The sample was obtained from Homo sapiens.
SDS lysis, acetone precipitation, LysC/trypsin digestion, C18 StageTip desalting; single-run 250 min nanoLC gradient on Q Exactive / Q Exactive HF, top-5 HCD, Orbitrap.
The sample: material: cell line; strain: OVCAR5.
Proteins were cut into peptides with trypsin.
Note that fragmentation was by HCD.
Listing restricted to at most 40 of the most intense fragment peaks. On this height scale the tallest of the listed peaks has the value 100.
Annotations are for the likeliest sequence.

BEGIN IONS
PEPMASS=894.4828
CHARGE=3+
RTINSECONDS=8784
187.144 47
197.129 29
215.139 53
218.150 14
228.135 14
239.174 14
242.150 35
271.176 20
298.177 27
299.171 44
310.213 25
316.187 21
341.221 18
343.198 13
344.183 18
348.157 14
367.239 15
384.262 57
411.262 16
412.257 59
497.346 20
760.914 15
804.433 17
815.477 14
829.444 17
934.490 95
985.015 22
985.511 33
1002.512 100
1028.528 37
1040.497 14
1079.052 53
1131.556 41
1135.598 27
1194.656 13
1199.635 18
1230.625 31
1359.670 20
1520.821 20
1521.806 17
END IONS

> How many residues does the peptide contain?
Peptide length = 25 residues.

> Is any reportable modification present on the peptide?
No, none to report.

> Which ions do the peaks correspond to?
218.15 [y2] | 242.15 [internal LGA] | 341.22 [b4] | 343.20 [internal GALT] | 348.16 [internal PYS] | 384.26 [y4-H2O] | 412.26 [b5] | 760.91 [y13++] | 804.43 [y14++] | 815.48 [y7] | 934.49 [y16++] | 985.02 [y17++] | 985.51 [y17++ isotope] | 1028.53 [y18++] | 1079.05 [y19++] | 1135.60 [y20++] | 1194.66 [y10] | 1199.64 [y22++] | 1520.82 [y13]

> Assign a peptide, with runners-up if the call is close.
GLLGALTSTPYSPTQHLEREQALAK
Conf.: 99%